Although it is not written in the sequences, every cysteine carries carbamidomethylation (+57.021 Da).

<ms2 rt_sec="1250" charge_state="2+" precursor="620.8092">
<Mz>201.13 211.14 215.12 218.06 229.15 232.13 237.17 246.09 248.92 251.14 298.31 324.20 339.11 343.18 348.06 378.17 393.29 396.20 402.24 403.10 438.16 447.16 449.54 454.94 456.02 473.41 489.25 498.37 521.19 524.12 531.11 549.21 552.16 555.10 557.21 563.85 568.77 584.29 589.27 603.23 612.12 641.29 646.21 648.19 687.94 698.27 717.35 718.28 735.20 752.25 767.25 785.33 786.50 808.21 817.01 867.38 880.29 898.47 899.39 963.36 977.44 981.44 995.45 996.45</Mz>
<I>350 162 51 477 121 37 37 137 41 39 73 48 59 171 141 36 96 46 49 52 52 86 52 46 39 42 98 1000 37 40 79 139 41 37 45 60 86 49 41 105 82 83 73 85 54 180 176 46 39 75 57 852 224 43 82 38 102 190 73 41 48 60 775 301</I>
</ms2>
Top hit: NMPISGGHVGGSK
P(correct): 0.99
PTMs: none; Formula: C51H85N17O17S; Mass error: +0.7 ppm; Matched intensity: 64%; Bond coverage: 9 of 12; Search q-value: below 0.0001; From protein: Aerobic glycerol-3-phosphate dehydrogenase (glpD, P18158); Residues: 410-422; Order not fixed by the main ion series: G10-K13
Explained peaks: y4 348.06, y5 447.16, y6 584.29, y7 641.29, y8 698.27, y9 785.33, y9++ 393.29, y10 898.47, y11 995.45, y11++ 498.37, y12++ 563.85, b2 246.09, b3 343.18, y9-H2O 767.25, y11-H2O 977.44, y11-H2O++ 489.25, b2-NH3 229.15, b4-H2O 438.16, a2 218.06, y9 iso1 786.50, y10 iso1 899.39, y11 iso1 996.45

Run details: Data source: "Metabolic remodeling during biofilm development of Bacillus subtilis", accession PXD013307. Taxon: Bacillus subtilis subsp. subtilis NCIB 3610 = ATCC 6051 = DSM 10. The sample: strain: NCIB 3610; material: pellicle biofilm cells; time: 32 h. Protein cleavage by trypsin. MS/MS fragmentation: HCD. MS2 resolution: low (0.5 m/z tolerance).